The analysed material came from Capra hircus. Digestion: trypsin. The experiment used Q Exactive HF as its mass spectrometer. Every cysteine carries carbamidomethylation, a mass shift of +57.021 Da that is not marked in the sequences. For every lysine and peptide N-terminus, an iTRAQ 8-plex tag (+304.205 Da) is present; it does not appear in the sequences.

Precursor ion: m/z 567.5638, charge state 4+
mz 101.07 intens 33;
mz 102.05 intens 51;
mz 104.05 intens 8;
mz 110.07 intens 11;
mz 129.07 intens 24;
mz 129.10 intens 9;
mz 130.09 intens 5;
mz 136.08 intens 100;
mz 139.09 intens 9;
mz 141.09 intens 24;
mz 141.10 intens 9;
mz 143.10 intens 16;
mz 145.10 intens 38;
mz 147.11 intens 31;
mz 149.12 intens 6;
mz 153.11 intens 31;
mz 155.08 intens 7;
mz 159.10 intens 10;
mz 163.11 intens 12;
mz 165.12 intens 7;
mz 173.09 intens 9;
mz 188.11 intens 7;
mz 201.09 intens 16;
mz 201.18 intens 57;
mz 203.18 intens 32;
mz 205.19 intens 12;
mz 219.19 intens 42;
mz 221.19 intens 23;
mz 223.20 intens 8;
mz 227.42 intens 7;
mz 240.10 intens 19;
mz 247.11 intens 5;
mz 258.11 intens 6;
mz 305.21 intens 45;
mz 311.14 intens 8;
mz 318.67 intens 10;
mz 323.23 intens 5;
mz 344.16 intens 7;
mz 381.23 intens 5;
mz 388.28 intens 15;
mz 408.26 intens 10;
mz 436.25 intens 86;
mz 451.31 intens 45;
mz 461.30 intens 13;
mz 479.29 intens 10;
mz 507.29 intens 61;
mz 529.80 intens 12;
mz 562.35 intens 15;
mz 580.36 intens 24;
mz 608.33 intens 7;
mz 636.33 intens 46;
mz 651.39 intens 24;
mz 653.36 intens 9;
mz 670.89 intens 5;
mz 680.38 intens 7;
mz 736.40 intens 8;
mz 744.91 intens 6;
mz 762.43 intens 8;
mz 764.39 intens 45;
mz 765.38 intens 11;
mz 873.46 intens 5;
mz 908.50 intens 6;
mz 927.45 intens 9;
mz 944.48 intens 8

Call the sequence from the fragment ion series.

Given a precursor m/z of 567.5638 and a charge of 4+, the neutral mass equals 2266.226 Da.

y ladder, read from the C-terminal end, beginning with water plus a proton (19.018):
y1 451.31: +432.29 = K(+304.21)
y2 580.36: +129.05 = E
y3 651.39: +71.03 = A
y5 908.50: +257.11 = a gap consistent with A + W, or E + Q
How far from the last y ion to MH+? 1358.73 = a gap, not read here

In the b series, reading runs from the N-terminus and begins at a proton (1.007):
b1 436.25: +435.24 = M with the terminal +304.21
b2 507.29: +71.04 = A
b3 636.33: +129.04 = E
b4 764.39: +128.06 = Q
b5 927.45: +163.06 = Y

b 927.45 plus y 908.50 differs from the neutral mass plus two protons by 432.29 = K(+304.21)

Reading, N- to C-terminus: MAEQYK{257.11}AEK (unresolved stretches are given as masses).

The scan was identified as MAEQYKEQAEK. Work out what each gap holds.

- EQ: calculated 257.101, observed 257.11
The whole peptide comes to 2266.240 Da, against 2266.226 measured.

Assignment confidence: 99%
Labelled peaks:
  451.31 y1+
  580.36 y2+
  651.39 y3+
  908.50 y5+
  670.89 y6++
  436.25 b1+
  507.29 b2+
  636.33 b3+
  764.39 b4+
  927.45 b5+
  680.38 b6++
  744.91 b7++
  562.35 y2-H2O+
  762.43 y4-NH3+
  381.23 y4-H2O++
  408.26 a1+
  479.29 a2+
  608.33 a3+
  173.09 AE-CO internal
  201.09 AE internal
  101.07 immonium Q
  102.05 immonium E
  104.05 immonium M
  136.08 immonium Y
  305.21 tag ion